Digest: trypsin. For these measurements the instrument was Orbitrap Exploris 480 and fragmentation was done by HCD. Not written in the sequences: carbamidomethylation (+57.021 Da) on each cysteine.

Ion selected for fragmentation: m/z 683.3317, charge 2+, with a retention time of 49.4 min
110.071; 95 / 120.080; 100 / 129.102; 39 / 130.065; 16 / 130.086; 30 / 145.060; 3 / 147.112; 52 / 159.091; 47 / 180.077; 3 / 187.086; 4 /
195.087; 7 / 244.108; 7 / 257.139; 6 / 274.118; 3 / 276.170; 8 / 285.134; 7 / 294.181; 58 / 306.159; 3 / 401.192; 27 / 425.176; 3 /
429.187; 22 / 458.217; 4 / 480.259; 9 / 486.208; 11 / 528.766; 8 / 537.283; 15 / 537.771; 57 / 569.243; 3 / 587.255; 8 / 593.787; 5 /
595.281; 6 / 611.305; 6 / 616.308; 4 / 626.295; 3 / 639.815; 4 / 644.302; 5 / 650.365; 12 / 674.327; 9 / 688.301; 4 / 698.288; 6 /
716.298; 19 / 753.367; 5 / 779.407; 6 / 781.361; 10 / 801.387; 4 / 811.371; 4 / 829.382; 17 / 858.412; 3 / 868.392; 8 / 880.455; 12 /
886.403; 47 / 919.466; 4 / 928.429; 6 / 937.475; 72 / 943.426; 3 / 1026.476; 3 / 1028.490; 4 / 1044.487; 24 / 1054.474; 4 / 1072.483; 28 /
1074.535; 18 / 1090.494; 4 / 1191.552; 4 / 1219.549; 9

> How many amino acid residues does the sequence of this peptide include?
It has 12 residues.

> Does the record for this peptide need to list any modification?
No.

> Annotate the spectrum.
- 147.112: y1 +K
- 294.181: y2 +F
- 480.259: y3 +W
- 537.283: y4 +G
- 650.365: y5 +L
- 779.407: y6 +E
- 880.455: y7 +T
- 937.475: y8 +G
- 1074.535: y9 +H
- 537.771: y9++
- 611.305: y10++ +F
- 639.815: y11++ +G
- 145.060: b2 +SG
- 429.187: b4 +FH
- 486.208: b5 +G
- 587.255: b6 +T
- 716.298: b7 +E
- 829.382: b8 +L
- 886.403: b9 +G
- 1072.483: b10 +W
- 1219.549: b11 +F
- 129.102: y1-H2O
- 130.086: y1-NH3
- 276.170: y2-H2O
- 919.466: y8-H2O
- 528.766: y9-H2O++
- 274.118: b3-H2O
- 569.243: b6-H2O
- 698.288: b7-H2O
- 811.371: b8-H2O
- 868.392: b9-H2O
- 1054.474: b10-H2O
- 401.192: a4
- 458.217: a5
- 688.301: a7
- 801.387: a8
- 858.412: a9
- 1044.487: a10
- 1191.552: a11
- 674.327: prec-H2O++
- 195.087: int HG
- 244.108: int GW
- 257.139: int FH-CO
- 285.134: int FH
- 425.176: int HGTE
- 110.071: imm. H
- 120.080: imm. F
- 159.091: imm. W

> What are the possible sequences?
SGFHGTELGWFK
How sure: 0.99
Alternatives: n/a

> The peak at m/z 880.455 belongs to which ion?
m/z 880.455: y7, the last 7 residues (TELGWFK), charge 1+.

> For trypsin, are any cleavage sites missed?
None present.